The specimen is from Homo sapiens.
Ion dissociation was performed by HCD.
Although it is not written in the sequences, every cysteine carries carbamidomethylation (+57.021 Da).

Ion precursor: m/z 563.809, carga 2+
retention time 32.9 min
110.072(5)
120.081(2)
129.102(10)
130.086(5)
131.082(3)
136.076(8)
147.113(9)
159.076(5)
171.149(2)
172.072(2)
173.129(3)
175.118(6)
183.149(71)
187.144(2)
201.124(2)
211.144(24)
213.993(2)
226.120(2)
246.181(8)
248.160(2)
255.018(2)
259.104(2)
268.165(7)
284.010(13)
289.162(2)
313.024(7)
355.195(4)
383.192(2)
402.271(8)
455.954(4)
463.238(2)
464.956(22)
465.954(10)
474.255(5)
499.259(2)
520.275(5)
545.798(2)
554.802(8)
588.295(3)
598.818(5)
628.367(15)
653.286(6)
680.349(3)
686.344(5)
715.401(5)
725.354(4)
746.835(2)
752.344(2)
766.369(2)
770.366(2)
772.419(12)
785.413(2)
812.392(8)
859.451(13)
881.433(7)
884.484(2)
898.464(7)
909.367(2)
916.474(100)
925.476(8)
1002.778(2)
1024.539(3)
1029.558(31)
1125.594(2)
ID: PLGSGSPEGVVK
Reliability: very strong
Share of listed intensity explained: 66%
Bond coverage: 9 of 11
From protein: Chromobox protein homolog 7 (CBX7, O95931)
Order not fixed by the main ion series: P7-E8, G9-V10
Assigned peaks:
110.072(5) "unassigned"
120.081(2) "unassigned"
129.102(10) "y1-H2O"
130.086(5) "y1-NH3"
131.082(3) "unassigned"
136.076(8) "unassigned"
147.113(9) "y1"
159.076(5) "unassigned"
171.149(2) "unassigned"
172.072(2) "unassigned"
173.129(3) "unassigned"
175.118(6) "unassigned"
183.149(71) "a2"
187.144(2) "unassigned"
201.124(2) "unassigned"
211.144(24) "b2"
213.993(2) "unassigned"
226.120(2) "unassigned"
246.181(8) "y2"
248.160(2) "unassigned"
255.018(2) "unassigned"
259.104(2) "unassigned"
268.165(7) "b3"
284.010(13) "unassigned"
289.162(2) "unassigned"
313.024(7) "unassigned"
355.195(4) "b4"
383.192(2) "internal-PEGV"
402.271(8) "y4"
455.954(4) "unassigned"
463.238(2) "unassigned"
464.956(22) "unassigned"
465.954(10) "unassigned"
474.255(5) "unassigned"
499.259(2) "unassigned"
520.275(5) "unassigned"
545.798(2) "unassigned"
554.802(8) "precursor-H2O(2+)"
588.295(3) "unassigned"
598.818(5) "unassigned"
628.367(15) "y6"
653.286(6) "unassigned"
680.349(3) "unassigned"
686.344(5) "unassigned"
715.401(5) "y7"
725.354(4) "b8"
746.835(2) "unassigned"
752.344(2) "unassigned"
766.369(2) "unassigned"
770.366(2) "unassigned"
772.419(12) "y8"
785.413(2) "unassigned"
812.392(8) "unassigned"
859.451(13) "y9"
881.433(7) "b10"
884.484(2) "unassigned"
898.464(7) "y10-H2O"
909.367(2) "unassigned"
916.474(100) "y10"
925.476(8) "unassigned"
1002.778(2) "unassigned"
1024.539(3) "unassigned"
1029.558(31) "y11"
1125.594(2) "unassigned"